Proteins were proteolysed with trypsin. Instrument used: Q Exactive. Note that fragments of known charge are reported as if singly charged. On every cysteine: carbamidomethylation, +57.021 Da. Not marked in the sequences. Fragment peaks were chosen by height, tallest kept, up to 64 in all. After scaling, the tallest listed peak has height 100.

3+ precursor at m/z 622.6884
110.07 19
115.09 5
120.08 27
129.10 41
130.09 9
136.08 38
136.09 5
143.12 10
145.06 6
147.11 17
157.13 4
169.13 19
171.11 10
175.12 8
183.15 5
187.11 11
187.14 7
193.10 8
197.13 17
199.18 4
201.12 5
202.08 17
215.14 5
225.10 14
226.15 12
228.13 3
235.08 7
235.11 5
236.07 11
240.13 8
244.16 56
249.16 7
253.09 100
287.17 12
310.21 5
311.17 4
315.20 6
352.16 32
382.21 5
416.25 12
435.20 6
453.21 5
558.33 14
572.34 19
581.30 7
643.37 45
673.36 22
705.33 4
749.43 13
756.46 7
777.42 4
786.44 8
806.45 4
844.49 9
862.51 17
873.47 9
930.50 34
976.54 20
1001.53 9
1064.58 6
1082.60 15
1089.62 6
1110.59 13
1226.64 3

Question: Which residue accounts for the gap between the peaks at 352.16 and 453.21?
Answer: That is a gap of 101.05, so it matches threonine (T) (residue mass 101.05).

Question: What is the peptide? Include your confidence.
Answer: DHVTKPVIGYIAGVTAPK
Reliability: 99%

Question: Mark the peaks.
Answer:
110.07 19 imm(H)
115.09 5 none
120.08 27 none
129.10 41 y1-H2O
130.09 9 y1-NH3
136.08 38 imm(Y)
136.09 5 none
143.12 10 int IG-CO
145.06 6 none
147.11 17 y1
157.13 4 none
169.13 19 int PV-CO
171.11 10 int IG
175.12 8 none
183.15 5 none
187.11 11 none
187.14 7 none
193.10 8 none
197.13 17 int PV
199.18 4 none
201.12 5 int VT
202.08 17 none
215.14 5 none
225.10 14 a2
226.15 12 y2-H2O
228.13 3 int AGV
235.08 7 b2-H2O
235.11 5 none
236.07 11 none
240.13 8 none
244.16 56 y2
249.16 7 y5-H2O++
253.09 100 b2
287.17 12 none
310.21 5 int PVI
311.17 4 none
315.20 6 y3
352.16 32 b3
382.21 5 none
416.25 12 y4
435.20 6 b4-H2O
453.21 5 b4
558.33 14 none
572.34 19 y6
581.30 7 b5
643.37 45 y7
673.36 22 none
705.33 4 none
749.43 13 y15-NH3++
756.46 7 y8
777.42 4 b7
786.44 8 none
806.45 4 none
844.49 9 none
862.51 17 none
873.47 9 none
930.50 34 b9-NH3
976.54 20 y10
1001.53 9 none
1064.58 6 none
1082.60 15 a10
1089.62 6 y11
1110.59 13 b10
1226.64 3 none